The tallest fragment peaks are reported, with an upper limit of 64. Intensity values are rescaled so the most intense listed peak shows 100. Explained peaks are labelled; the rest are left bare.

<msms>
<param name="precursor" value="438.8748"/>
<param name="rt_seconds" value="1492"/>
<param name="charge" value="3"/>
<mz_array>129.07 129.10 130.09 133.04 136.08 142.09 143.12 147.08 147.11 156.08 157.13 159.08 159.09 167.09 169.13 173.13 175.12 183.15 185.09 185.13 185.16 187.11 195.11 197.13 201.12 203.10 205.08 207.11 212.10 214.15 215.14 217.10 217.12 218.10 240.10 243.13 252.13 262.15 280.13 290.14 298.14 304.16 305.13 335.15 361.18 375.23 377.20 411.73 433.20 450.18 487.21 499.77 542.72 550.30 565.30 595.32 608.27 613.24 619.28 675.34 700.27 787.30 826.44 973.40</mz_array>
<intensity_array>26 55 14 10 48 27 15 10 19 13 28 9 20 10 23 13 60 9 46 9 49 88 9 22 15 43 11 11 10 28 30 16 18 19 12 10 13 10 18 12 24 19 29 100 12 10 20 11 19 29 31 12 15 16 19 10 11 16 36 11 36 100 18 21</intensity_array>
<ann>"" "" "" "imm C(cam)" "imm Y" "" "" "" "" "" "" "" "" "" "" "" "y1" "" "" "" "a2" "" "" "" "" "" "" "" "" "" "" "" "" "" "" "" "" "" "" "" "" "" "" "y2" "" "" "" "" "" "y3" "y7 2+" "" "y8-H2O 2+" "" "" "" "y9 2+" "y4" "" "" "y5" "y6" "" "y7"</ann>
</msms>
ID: VLEK[Carboxymethyl]SSYDC[Carbamidomethyl]R
Estimated probability: 0.75
Observed mass: 1313.603 Da

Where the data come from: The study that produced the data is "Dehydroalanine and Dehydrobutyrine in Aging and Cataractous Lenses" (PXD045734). Sample: Homo sapiens. Conditions of this sample: material: lens fiber cells; extract: urea-insoluble fraction; lens region: outer nucleus. Enzyme used for proteolysis: trypsin. Fragmentation was carried out by HCD, with Q Exactive as the instrument.